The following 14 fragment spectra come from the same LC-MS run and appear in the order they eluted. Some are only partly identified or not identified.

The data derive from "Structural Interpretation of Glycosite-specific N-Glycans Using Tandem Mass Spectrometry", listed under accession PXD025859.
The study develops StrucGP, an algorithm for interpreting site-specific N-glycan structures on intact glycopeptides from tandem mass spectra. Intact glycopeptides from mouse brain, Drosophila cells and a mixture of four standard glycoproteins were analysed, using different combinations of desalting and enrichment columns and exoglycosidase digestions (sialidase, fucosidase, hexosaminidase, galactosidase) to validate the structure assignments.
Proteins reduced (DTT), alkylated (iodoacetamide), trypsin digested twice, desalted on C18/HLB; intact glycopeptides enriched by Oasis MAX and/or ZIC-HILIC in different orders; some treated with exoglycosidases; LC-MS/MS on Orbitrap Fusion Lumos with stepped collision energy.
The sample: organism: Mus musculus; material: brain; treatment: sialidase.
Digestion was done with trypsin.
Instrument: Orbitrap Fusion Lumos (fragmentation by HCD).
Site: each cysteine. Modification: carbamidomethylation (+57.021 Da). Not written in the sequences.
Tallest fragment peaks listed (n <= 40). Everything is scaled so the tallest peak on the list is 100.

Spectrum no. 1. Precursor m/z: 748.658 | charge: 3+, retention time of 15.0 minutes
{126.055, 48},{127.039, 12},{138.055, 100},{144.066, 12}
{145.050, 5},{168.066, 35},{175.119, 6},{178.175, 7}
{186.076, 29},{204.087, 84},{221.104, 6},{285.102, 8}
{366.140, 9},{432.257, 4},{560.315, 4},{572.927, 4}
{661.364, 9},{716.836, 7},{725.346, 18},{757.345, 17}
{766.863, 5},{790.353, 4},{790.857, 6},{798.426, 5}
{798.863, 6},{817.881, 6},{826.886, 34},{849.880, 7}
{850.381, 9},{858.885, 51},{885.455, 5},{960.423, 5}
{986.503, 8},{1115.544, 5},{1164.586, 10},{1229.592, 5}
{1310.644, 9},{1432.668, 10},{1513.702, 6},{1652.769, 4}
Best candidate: HM[+15.9949]N[+730.2644]ETSHTQGSLR
Certainty: highly likely
Could also be: none in contention
Modifications: oxidation on M2 and an N-glycan of composition HexNAc2Hex2 on N3
Calculated mass: 2242.9383 Da
Fragment matches:
HexNAc fragment: 138.055
HexNAc fragment: 144.066
HexNAc-2H2O: 168.066
y1+: 175.119
HexNAc-H2O: 186.076
HexNAc: 204.087
b2-CH4SO+: 221.104
b2+: 285.102
HexHexNAc: 366.140
y4+: 432.257
y5+: 560.315
Y1+++: 572.927
y6+: 661.364
Y0++: 757.345
y7+: 798.426
Y1++: 858.885
y8+: 885.455
Y2++: 960.423
y9+: 986.503
y10+: 1115.544
y11+: 1229.592

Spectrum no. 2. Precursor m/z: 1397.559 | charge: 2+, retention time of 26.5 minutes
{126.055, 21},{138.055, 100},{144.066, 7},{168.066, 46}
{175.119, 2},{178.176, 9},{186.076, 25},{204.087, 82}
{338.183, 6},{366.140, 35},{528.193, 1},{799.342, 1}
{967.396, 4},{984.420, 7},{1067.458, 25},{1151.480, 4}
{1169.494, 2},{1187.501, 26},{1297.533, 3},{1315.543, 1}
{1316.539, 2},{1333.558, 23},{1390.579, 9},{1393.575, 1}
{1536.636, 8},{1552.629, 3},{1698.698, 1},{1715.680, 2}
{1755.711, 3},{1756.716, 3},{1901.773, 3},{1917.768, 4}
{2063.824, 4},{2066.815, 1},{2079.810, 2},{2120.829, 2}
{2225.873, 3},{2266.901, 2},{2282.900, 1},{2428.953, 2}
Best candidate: NASNMEYR, glycosylated (about 1810 Da of glycan, composition uncertain)
Certainty: highly likely
Could also be: none in contention
Fragment matches:
HexNAc fragment: 138.055
HexNAc fragment: 144.066
HexNAc-2H2O: 168.066
y1+: 175.119
HexNAc-H2O: 186.076
HexNAc: 204.087
y2+: 338.183
HexHexNAc: 366.140
Hex2HexNAc: 528.193
y6+: 799.342
Y0+: 984.420
Y1+: 1187.501
Y1+Fuc+: 1333.558
Y2+: 1390.579
Y2+Fuc+: 1536.636
Y3+: 1552.629

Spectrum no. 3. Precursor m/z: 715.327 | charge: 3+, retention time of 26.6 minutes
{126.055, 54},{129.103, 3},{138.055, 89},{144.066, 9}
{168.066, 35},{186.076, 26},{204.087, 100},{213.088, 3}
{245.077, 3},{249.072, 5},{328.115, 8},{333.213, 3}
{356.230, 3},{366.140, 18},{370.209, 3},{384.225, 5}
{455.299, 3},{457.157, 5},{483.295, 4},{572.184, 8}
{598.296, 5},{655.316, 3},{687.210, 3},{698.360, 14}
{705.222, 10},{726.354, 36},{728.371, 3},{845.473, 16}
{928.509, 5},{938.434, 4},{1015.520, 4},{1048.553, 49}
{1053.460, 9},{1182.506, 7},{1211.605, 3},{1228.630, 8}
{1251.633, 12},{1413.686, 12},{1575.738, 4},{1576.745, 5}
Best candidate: no reliable match

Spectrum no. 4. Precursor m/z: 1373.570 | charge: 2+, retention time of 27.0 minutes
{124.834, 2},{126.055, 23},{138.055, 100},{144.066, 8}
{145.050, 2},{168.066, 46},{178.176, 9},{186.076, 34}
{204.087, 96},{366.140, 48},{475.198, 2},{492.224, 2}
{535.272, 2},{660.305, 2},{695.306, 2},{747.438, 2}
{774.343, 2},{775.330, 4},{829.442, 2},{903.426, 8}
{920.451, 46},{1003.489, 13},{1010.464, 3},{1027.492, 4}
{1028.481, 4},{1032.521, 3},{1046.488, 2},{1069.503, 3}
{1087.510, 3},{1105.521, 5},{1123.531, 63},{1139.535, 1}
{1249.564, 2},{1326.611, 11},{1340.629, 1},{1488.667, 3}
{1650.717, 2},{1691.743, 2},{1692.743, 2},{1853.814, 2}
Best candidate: LSVECANK, glycosylated (about 1826 Da of glycan, composition uncertain)
Certainty: highly likely
Could also be: none in contention
Fragment matches:
HexNAc fragment: 138.055
HexNAc fragment: 144.066
HexNAc-2H2O: 168.066
HexNAc-H2O: 186.076
HexNAc: 204.087
HexHexNAc: 366.140
y4-NH3+: 475.198
y4+: 492.224
b6+: 660.305
b7+: 774.343
Y0+: 920.451
Y1+: 1123.531
Y2+: 1326.611
Y3+: 1488.667
Y4+: 1650.717

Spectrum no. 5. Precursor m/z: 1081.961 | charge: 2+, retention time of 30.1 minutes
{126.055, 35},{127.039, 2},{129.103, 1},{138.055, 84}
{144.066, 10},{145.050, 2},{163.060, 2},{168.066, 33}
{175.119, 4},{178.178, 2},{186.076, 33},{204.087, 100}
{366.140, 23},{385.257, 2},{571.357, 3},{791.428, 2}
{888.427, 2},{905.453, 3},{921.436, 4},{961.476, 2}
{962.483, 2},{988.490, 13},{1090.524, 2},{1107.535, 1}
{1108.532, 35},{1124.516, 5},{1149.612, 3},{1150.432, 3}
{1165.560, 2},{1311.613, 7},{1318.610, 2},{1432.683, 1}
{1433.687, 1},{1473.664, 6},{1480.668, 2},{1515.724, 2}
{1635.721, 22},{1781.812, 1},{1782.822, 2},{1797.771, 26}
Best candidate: not identified

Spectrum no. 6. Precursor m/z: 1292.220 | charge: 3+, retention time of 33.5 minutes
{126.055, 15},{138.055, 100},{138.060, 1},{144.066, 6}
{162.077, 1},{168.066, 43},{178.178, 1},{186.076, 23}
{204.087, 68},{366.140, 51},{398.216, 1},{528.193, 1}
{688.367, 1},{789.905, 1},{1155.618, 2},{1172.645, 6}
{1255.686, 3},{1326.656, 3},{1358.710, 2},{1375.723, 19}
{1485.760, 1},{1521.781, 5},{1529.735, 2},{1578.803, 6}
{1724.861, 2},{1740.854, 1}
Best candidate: unknown

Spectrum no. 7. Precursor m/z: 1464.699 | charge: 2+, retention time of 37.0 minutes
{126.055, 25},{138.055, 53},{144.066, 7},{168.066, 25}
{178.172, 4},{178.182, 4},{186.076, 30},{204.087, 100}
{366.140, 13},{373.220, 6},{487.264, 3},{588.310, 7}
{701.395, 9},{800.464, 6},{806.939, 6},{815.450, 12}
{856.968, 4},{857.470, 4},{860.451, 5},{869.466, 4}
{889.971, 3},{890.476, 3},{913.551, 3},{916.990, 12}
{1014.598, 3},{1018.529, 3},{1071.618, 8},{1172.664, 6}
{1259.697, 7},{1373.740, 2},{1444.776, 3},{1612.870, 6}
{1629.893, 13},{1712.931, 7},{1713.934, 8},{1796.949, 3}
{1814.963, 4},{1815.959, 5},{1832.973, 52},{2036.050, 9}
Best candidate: GKANSTGTLVITNPTR plus an N-glycan near 1298 Da; its composition is open
Certainty: highly likely
Could also be: none in contention
Fragment matches:
HexNAc fragment: 138.055
HexNAc fragment: 144.066
HexNAc-2H2O: 168.066
HexNAc-H2O: 186.076
HexNAc: 204.087
HexHexNAc: 366.140
y3+: 373.220
y4+: 487.264
y5+: 588.310
y6+: 701.395
y7+: 800.464
Y0++: 815.450
y8+: 913.551
Y1++: 916.990
y9+: 1014.598
Y2++: 1018.529
y10+: 1071.618
y11+: 1172.664
y12+: 1259.697
y13+: 1373.740
y14+: 1444.776
Y0+: 1629.893
Y1+: 1832.973
Y2+: 2036.050

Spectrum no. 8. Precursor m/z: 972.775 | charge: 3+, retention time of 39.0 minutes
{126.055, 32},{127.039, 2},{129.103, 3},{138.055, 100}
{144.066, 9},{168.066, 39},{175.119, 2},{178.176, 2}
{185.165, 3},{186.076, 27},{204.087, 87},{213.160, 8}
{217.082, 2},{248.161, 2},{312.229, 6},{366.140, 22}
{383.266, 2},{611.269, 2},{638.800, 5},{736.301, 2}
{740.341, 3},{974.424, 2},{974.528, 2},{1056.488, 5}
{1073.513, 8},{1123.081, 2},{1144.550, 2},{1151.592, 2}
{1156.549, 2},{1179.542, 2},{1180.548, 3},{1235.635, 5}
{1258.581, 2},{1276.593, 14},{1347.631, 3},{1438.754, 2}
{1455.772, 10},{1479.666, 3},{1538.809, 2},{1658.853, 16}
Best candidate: VLVAPPSEEAN[+1460.5288]TTK
Certainty: highly likely
Could also be: none in contention
Modifications: an N-glycan of composition HexNAc4Hex4 on N11
Calculated mass: 2915.2905 Da
Organism: Mus musculus
Fragment matches:
y1-H2O+: 129.103
HexNAc fragment: 138.055
HexNAc fragment: 144.066
HexNAc-2H2O: 168.066
a2+: 185.165
HexNAc-H2O: 186.076
HexNAc: 204.087
b2+: 213.160
internal SE: 217.082
y2+: 248.161
b3+: 312.229
HexHexNAc: 366.140
b4+: 383.266
internal PPSEEA: 611.269
y10-NH3+: 1056.488
y10+: 1073.513
y11+: 1144.550
Y0+: 1455.772
Y1+: 1658.853

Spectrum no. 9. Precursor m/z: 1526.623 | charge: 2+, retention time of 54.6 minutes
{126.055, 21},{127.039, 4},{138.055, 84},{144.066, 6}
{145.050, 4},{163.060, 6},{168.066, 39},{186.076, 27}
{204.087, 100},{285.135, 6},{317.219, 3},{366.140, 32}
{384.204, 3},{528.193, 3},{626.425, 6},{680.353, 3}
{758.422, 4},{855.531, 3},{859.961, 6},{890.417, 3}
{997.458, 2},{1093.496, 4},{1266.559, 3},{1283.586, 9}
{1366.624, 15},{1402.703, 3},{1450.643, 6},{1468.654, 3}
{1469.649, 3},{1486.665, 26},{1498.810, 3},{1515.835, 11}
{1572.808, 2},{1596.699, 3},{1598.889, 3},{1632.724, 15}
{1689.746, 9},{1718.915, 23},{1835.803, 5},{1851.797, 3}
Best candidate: N[+1768.6395]ATGMEVGWYR
Certainty: highly likely
Could also be: none in contention
Modifications: an N-glycan of composition HexNAc4Hex5Fuc1 on N1
Calculated mass: 3051.2160 Da
Fragment matches:
HexNAc fragment: 138.055
HexNAc fragment: 144.066
HexNAc-2H2O: 168.066
HexNAc-H2O: 186.076
HexNAc: 204.087
HexHexNAc: 366.140
Hex2HexNAc: 528.193
y5+: 680.353
y8+: 997.458
Y0+: 1283.586
Y1+: 1486.665
Y1+Fuc+: 1632.724
Y2+: 1689.746
Y2+Fuc+: 1835.803
Y3+: 1851.797

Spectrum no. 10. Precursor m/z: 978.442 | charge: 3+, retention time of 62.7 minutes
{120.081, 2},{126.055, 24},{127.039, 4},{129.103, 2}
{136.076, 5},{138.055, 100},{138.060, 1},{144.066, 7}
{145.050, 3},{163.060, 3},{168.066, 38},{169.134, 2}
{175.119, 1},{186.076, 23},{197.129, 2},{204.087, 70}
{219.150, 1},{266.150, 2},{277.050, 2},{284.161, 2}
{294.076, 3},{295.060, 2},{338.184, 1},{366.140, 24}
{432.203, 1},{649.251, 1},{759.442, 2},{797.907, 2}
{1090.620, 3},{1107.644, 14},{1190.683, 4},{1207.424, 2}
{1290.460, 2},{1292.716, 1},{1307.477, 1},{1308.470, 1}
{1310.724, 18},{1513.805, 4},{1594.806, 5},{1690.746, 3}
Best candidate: no peptide assigned

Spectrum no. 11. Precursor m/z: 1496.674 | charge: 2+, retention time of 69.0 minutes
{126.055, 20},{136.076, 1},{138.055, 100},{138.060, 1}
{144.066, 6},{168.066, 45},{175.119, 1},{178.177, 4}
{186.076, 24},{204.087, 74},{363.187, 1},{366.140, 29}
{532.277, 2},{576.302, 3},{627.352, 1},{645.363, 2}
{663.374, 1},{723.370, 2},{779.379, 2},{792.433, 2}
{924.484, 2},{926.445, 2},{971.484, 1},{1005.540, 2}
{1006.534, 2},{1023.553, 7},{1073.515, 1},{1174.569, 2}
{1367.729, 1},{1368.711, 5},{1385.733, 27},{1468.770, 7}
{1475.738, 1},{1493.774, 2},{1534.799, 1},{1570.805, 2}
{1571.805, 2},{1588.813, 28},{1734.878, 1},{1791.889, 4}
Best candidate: LSTLTFFNVSEK, glycosylated (about 1607 Da of glycan, composition uncertain)
Certainty: highly likely
Could also be: none in contention
Fragment matches:
HexNAc fragment: 138.055
HexNAc fragment: 144.066
HexNAc-2H2O: 168.066
HexNAc-H2O: 186.076
HexNAc: 204.087
y3+: 363.187
HexHexNAc: 366.140
y5+: 576.302
b6-H2O+: 645.363
b6+: 663.374
y6+: 723.370
b7-H2O+: 792.433
b8+: 924.484
y8+: 971.484
b9-H2O+: 1005.540
b9-NH3+: 1006.534
b9+: 1023.553
Y0+: 1385.733
Y1+: 1588.813
Y1+Fuc+: 1734.878
Y2+: 1791.889

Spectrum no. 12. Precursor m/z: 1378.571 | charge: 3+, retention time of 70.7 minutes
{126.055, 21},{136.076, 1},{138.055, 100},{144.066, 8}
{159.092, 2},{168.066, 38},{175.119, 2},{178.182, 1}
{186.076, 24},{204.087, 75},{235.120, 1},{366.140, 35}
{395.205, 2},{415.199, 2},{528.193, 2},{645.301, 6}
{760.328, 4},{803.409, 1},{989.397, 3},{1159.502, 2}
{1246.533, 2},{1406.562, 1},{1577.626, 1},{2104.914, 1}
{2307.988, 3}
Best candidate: LDWLGNCSGLNDDSYGYR carrying about 2029 Da of N-glycan of unsettled composition
Certainty: highly likely
Could also be: none in contention
Fragment matches:
immonium Y: 136.076
HexNAc fragment: 138.055
HexNAc fragment: 144.066
immonium W: 159.092
HexNAc-2H2O: 168.066
y1+: 175.119
HexNAc-H2O: 186.076
HexNAc: 204.087
HexHexNAc: 366.140
y3+: 395.205
b3+: 415.199
Hex2HexNAc: 528.193
y5+: 645.301
y6+: 760.328
y8+: 989.397
y10+: 1159.502
y11+: 1246.533
y12+: 1406.562
y14+: 1577.626
Y0+: 2104.914
Y1+: 2307.988

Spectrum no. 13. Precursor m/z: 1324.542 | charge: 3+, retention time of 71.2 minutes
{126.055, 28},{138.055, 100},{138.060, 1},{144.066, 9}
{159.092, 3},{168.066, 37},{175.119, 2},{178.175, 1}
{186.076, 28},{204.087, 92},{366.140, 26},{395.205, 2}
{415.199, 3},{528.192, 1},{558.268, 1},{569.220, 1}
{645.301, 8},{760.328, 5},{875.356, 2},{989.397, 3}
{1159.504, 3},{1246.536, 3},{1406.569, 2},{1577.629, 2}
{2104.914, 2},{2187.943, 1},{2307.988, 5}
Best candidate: LDWLGN[+1866.6875]CSGLNDDSYGYR
Certainty: highly likely
Could also be: none in contention
Modifications: an N-glycan of composition HexNAc6Hex4 on N6
Calculated mass: 3970.5832 Da
Organism: Mus musculus
Fragment matches:
HexNAc fragment: 138.055
HexNAc fragment: 144.066
immonium W: 159.092
HexNAc-2H2O: 168.066
y1+: 175.119
HexNAc-H2O: 186.076
HexNAc: 204.087
HexHexNAc: 366.140
y3+: 395.205
b3+: 415.199
Hex2HexNAc: 528.192
y4+: 558.268
y5+: 645.301
y6+: 760.328
y7+: 875.356
y8+: 989.397
y10+: 1159.504
y11+: 1246.536
y12+: 1406.569
y14+: 1577.629
Y0+: 2104.914
Y1+: 2307.988

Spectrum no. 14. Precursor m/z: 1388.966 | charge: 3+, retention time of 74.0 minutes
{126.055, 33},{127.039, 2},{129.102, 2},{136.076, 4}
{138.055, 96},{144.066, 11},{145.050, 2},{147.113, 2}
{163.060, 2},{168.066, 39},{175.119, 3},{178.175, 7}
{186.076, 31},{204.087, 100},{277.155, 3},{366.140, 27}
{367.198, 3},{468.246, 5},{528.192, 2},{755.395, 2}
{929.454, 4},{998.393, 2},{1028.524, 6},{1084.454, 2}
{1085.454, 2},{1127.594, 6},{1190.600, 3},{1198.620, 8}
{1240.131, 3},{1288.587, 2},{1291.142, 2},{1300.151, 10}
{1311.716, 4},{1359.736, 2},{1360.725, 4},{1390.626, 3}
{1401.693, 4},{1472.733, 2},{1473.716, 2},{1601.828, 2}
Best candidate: YIITWDHVVALSNESTVTGYK plus an N-glycan near 1769 Da; its composition is open
Certainty: highly likely
Could also be: none in contention
Fragment matches:
y1-H2O+: 129.102
immonium Y: 136.076
HexNAc fragment: 138.055
HexNAc fragment: 144.066
y1+: 147.113
HexNAc-2H2O: 168.066
HexNAc-H2O: 186.076
HexNAc: 204.087
b2+: 277.155
HexHexNAc: 366.140
y3+: 367.198
y4+: 468.246
Hex2HexNAc: 528.192
y7+: 755.395
b7+: 929.454
b8+: 1028.524
b9+: 1127.594
b10+: 1198.620
Y1++: 1300.151
b11+: 1311.716
Y2++: 1401.693